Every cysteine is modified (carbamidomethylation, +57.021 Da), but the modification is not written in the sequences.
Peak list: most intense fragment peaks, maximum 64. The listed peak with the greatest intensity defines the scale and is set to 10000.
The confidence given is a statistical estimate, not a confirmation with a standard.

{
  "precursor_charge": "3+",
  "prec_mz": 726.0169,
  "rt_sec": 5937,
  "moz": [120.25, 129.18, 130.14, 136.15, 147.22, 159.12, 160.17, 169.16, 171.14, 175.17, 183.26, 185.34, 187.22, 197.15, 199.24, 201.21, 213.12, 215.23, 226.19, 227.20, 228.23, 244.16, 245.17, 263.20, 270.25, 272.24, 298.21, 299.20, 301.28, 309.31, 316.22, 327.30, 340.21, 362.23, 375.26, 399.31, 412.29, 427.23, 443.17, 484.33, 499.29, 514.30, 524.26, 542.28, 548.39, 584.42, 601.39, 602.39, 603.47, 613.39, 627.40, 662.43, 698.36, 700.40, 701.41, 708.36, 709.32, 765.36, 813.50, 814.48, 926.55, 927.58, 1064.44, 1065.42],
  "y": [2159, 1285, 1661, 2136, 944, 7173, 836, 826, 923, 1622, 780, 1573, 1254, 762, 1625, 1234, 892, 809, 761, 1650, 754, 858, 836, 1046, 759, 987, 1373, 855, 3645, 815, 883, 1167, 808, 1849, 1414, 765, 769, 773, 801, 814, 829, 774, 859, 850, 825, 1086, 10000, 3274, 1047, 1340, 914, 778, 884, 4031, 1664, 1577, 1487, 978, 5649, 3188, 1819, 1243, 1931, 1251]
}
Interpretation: M(+15.99)DVWNDSAEWILVPEISR
Confidence: 99%
Also possible: none
Modifications: oxidation on M1; Chemical formula: C97H146N24O31S; Precursor error: -0.8 ppm; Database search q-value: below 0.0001; Precursor neutral mass: 2175.029 Da; Residues whose order the peaks leave open: M1-D2, W4-N5, D6-E9, P14-E15, I16-S17
Explained peaks:
159.12 → imm(W)
175.17 → y1
244.16 → y2-H2O
263.20 → b2
301.28 → y5 2+
362.23 → b3
375.26 → y3
601.39 → y5
602.39 → y5 isotope
662.43 → b5
700.40 → y6
701.41 → y6 isotope
813.50 → y7
814.48 → y7 isotope
926.55 → y8
927.58 → y8 isotope
1064.44 → b9
1065.42 → b9 isotope

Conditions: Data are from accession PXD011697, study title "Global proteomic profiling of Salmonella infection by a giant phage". Sample source (organism): Salmonella phage SPN3US. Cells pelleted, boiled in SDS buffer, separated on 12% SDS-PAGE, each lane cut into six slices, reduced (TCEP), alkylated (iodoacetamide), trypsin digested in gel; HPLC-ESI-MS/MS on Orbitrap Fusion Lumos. Cleavage enzyme: trypsin. What were the spectra measured on? Orbitrap Fusion Lumos. Expect fragment mass errors of up to 0.5 m/z.